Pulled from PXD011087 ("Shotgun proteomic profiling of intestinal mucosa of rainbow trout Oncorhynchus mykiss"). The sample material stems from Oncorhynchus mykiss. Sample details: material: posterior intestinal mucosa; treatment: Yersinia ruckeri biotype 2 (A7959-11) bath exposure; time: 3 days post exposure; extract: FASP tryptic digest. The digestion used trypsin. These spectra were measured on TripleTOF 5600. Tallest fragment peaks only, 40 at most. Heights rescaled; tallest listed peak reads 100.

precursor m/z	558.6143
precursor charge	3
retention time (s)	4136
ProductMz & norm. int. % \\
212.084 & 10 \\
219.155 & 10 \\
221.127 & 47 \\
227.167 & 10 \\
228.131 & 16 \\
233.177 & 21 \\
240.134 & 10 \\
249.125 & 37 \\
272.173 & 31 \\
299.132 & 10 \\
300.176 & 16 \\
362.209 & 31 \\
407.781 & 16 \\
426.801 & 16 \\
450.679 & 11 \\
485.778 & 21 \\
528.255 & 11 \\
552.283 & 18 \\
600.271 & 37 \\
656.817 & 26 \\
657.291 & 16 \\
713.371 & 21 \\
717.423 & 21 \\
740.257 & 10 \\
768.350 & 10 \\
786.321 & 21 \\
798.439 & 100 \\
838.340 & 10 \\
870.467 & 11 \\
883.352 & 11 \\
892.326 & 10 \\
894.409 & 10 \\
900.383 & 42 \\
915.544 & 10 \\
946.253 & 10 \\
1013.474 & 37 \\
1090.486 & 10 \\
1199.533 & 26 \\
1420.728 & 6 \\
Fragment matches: 221.127 -> a2, 249.125 -> b2, 362.209 -> b3, 528.255 -> y4, 600.271 -> y9(2+), 656.817 -> y10(2+), 657.291 -> y5, 713.371 -> y11(2+), 883.352 -> y7-NH3, 900.383 -> y7, 1013.474 -> y8, 1199.533 -> y9
Match: TFLIWINEEDHTR (0.99)
Modifications: none
Calculated mass: 1672.8209 Da
Precursor mass error: +0.1 ppm
Share of listed intensity explained: 43%
Bonds covered: 7 of 12
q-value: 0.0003